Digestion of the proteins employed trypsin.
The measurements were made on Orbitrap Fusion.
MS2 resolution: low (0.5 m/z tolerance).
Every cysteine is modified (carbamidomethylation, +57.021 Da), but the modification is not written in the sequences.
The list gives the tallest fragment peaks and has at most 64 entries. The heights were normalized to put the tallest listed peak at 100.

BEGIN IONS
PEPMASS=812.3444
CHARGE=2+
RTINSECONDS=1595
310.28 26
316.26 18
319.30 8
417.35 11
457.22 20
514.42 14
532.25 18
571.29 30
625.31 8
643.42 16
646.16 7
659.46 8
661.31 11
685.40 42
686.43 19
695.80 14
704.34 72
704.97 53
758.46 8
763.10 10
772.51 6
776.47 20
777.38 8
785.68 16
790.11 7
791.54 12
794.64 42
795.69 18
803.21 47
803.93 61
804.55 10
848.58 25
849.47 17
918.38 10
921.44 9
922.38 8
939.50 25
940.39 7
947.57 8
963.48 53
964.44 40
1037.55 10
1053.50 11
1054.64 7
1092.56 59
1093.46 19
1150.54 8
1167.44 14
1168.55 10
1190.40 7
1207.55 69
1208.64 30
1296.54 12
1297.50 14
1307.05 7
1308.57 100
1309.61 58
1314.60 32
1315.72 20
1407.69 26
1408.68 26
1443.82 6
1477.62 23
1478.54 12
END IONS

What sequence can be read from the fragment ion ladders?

For the precursor at m/z 812.3444 in charge state 2+, the neutral mass is 1622.674 Da.

y series (read from the C-terminus; start 19.018, water plus a proton):
y2 310.28: +291.26 = a gap that may be C(+57.02) + M, or K/Q + Y (this step gives no order)
y3 457.22: +146.94 = F
y4 571.29: +114.07 = N
y5 685.40: +114.11 = N
y6 848.58: +163.18 = Y
y7 963.48: +114.90 = D
y8 1092.56: +129.08 = E
y9 1207.55: +114.99 = D
y10 1308.57: +101.02 = T
y11 1407.69: +99.12 = V
How far from the last y ion to MH+? 215.99 = a gap that may be D + T, or E + S (this step gives no order)

b series, reading in from the N-terminus, initial value a proton (1.007):
b? 316.26: +315.25 = a gap that may be E + W (this step gives no order)
b? 417.35: +101.09 = T
b? 532.25: +114.90 = D
b? 661.31: +129.06 = E
b? 776.47: +115.16 = D
b? 939.50: +163.03 = Y
b? 1053.50: +114.00 = N
b? 1167.44: +113.94 = N
b? 1314.60: +147.16 = F
b? 1477.62: +163.02 = Y
Delta mass, final b ion to full peptide (MH+ minus water): 128.05 = K/Q

What the steps support is [gap 215.99]VTDEDYNNFY(K/Q); they leave the rest open.

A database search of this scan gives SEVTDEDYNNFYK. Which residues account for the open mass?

215.99 = SE (calculated 216.075)
Peptide mass: 1622.674 Da (calculated).

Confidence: 99%
Ion assignments: [(310.28, "y(2)"), (316.26, "b(3)"), (417.35, "b(4)"), (457.22, "y(3)"), (514.42, "b(5)-H2O"), (532.25, "b(5)"), (571.29, "y(4)"), (643.42, "b(6)-H2O"), (661.31, "b(6)"), (685.40, "y(5)"), (686.43, "y(5) iso1"), (704.34, "y(11)++"), (776.47, "b(7)"), (777.38, "b(7) iso1"), (803.21, "prec-H2O++"), (848.58, "y(6)"), (849.47, "y(6) iso1"), (921.44, "b(8)-H2O"), (939.50, "b(8)"), (940.39, "b(8) iso1"), (963.48, "y(7)"), (964.44, "y(7) iso1"), (1053.50, "b(9)"), (1054.64, "b(9) iso1"), (1092.56, "y(8)"), (1093.46, "y(8) iso1"), (1150.54, "b(10)-NH3"), (1167.44, "b(10)"), (1168.55, "b(10) iso1"), (1190.40, "y(9)-NH3"), (1207.55, "y(9)"), (1208.64, "y(9) iso1"), (1296.54, "b(11)-H2O"), (1297.50, "b(11)-NH3"), (1308.57, "y(10)"), (1309.61, "y(10) iso1"), (1314.60, "b(11)"), (1315.72, "b(11) iso1"), (1407.69, "y(11)"), (1408.68, "y(11) iso1"), (1477.62, "b(12)"), (1478.54, "b(12) iso1")]